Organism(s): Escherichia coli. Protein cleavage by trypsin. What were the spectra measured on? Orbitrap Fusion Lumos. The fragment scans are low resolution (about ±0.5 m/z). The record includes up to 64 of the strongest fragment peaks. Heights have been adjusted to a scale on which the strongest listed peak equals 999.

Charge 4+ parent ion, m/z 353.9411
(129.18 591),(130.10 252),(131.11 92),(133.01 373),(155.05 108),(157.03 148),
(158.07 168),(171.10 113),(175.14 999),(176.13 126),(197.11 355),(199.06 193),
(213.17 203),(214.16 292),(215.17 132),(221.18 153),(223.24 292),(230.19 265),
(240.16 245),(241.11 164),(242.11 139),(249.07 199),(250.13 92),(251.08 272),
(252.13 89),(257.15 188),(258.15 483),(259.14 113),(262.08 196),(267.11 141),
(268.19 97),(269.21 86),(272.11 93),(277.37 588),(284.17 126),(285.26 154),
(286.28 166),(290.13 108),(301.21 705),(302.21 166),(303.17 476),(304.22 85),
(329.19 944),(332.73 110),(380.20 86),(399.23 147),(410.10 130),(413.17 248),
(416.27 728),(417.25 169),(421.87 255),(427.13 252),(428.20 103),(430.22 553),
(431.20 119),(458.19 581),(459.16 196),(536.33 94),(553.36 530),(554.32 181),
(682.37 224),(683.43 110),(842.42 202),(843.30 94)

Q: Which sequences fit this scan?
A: RTAEIC[Carbamidomethyl]EHLKR
Assignment confidence: 99%

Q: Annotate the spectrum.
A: 129.18 a1, 158.07 y1-17, 175.14 y1, 230.19 a2, 240.16 b2-18, 258.15 b2, 277.37 y4^2+ or b5-18^2+, 286.28 b5^2+, 301.21 a3, 303.17 y2, 329.19 b3, 399.23 y3-17, 416.27 y3, 417.25 y3 isotope, 421.87 y6^2+ or b7-18^2+, 458.19 b4, 459.16 b4 isotope, 536.33 y4-17, 553.36 y4, 554.32 y4 isotope, 682.37 y5, 683.43 y5 isotope, 842.42 y6, 843.30 y6 isotope

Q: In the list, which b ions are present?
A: b2, b3, b4 and b5.